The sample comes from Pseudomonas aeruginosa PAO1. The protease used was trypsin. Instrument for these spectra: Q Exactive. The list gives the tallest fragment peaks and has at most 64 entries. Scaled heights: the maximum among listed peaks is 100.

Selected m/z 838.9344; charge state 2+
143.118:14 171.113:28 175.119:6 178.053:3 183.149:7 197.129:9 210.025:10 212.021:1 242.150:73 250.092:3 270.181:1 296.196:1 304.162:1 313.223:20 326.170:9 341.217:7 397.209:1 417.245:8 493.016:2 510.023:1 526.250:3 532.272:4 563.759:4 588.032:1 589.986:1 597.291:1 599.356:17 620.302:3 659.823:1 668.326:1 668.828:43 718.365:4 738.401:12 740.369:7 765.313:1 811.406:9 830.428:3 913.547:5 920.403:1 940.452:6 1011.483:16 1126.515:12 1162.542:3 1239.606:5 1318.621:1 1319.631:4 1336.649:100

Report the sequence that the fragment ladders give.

At charge 2+, a precursor m/z of 838.9344 gives a neutral mass of 1675.854 Da.

Starting from water plus a proton (19.018), the y series reads from the C-terminus:
y1 175.119: +156.101 = R
y2 304.162: +129.043 = E
y3 417.245: +113.083 = L/I
y4 532.272: +115.027 = D
y6 740.369: +208.097 = a gap (could be A + H, in either order)
y7 811.406: +71.037 = A
y8 940.452: +129.046 = E
y9 1011.483: +71.031 = A
y10 1126.515: +115.032 = D
y11 1239.606: +113.091 = L/I
y12 1336.649: +97.043 = P
Step from the last y ion to MH+: 340.21 = residues left unassigned

b series, reading in from the N-terminus, initial value a proton (1.007):
b2 171.113: +170.106 = a gap (could be A + V, or G + L/I, in either order)
b3 242.150: +71.037 = A
b4 341.217: +99.067 = V

The steps fix [170.106]AVPLDAEA[208.097]DLER, where a mass stands for residues that they leave open. Read L as L or I.

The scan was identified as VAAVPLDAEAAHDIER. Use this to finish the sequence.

170.106 Da is VA, whose residues add up to 170.106.
208.097 Da is AH, whose residues add up to 208.096.
The peptide's calculated mass is 1675.853 Da.

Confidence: 99%
Marked peaks: 143.118 a2, 171.113 b2, 175.119 y1, 197.129 int VP, 242.150 b3, 304.162 y2, 313.223 a4, 326.170 int PLD, 341.217 b4, 397.209 int PLDA, 417.245 y3, 526.250 int PLDAE, 532.272 y4, 563.759 y10++, 597.291 int PLDAEA, 620.302 y11++, 659.823 y12-H2O++, 668.828 y12++, 718.365 y13++, 740.369 y6, 811.406 y7, 830.428 prec-NH3++, 940.452 y8, 1011.483 y9, 1126.515 y10, 1239.606 y11, 1319.631 y12-NH3, 1336.649 y12